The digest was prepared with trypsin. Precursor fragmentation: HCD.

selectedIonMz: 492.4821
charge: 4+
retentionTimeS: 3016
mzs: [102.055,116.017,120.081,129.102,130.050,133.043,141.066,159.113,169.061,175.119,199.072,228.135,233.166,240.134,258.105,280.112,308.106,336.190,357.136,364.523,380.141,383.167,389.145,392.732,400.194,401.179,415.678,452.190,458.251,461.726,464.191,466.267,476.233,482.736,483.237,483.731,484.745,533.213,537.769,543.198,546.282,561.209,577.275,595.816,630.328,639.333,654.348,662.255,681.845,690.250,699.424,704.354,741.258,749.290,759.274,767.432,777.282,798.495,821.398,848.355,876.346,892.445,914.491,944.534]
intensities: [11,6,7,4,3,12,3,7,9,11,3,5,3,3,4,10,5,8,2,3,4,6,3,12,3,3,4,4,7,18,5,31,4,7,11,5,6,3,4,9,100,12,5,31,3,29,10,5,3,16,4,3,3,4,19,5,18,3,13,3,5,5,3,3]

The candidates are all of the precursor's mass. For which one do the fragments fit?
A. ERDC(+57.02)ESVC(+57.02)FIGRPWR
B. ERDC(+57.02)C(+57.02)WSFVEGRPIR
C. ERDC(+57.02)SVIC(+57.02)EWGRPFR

Result: A, ERDC(+57.02)ESVC(+57.02)FIGRPWR. Matched b and y ions: 15 for A, 3 for B and 3 for C.

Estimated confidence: 99%
Peaks accounted for:
175.119 → y1
458.251 → y3
336.190 → y5^2+
392.732 → y6^2+
466.267 → y7^2+
546.282 → y8^2+
364.523 → y8^3+
595.816 → y9^2+
639.333 → y10^2+
401.179 → b3
561.209 → b4
690.250 → b5
777.282 → b6
389.145 → b6^2+
876.346 → b7
654.348 → y5-17
767.432 → y6-17
914.491 → y7-17
537.769 → y8-17^2+
630.328 → y10-18^2+
383.167 → b3-18
543.198 → b4-18
759.274 → b6-18
380.141 → b6-18^2+
102.055 → a1
533.213 → a4
662.255 → a5
749.290 → a6
848.355 → a7
280.112 → int. C(+57.02)F-28
308.106 → int. C(+57.02)F
120.081 → immonium F
133.043 → immonium C(cam)